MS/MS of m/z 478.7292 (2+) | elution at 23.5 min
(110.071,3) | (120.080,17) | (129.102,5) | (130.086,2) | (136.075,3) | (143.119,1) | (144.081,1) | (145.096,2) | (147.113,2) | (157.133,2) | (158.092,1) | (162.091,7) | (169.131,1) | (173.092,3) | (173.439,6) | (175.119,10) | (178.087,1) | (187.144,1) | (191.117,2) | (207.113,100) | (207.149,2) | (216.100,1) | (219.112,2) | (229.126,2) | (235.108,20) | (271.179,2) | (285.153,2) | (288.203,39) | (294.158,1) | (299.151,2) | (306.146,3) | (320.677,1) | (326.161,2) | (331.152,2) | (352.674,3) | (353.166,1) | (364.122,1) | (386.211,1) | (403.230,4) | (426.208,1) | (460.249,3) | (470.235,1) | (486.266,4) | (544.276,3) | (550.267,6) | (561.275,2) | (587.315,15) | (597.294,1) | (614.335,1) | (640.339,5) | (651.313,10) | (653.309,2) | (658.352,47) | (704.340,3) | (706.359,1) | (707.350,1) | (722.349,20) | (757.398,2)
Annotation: immonium F (120.08) | AT-CO internal (145.10) | y1-NH3 (158.09) | AT internal (173.09) | y1 (175.12) | FA-CO internal (191.12) | a2 (207.11) | FA internal (219.11) | b2 (235.11) | y2-NH3 (271.18) | y2 (288.20) | b3 (306.15) | y5++ (326.16) | y6-H2O++ (352.67) | y6-NH3++ (353.17) | y3 (403.23) | y7-H2O++ (426.21) | y4-CH4SO (486.27) | y4 (550.27) | y5-CH4SO (587.32) | y5 (651.31) | y6-CH4SO (658.35) | y6-H2O (704.34) | y6 (722.35)
Putative IDs: {"SFATM[Oxidation]DLR": "high, 99%"}
Modified residues: oxidation on M5
Elemental formula: C40H65N11O14S
Theoretical neutral mass: 955.4433 Da
Share of listed intensity explained: 81%
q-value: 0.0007
Precursor neutral mass: 955.444 Da

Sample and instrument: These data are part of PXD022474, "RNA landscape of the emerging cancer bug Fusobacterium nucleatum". Biological source: Fusobacterium nucleatum subsp. nucleatum ATCC 23726. Sample details: strain: ATCC 23726. Cleaved with trypsin. Mass spectrometer Orbitrap Fusion, fragmentation HCD.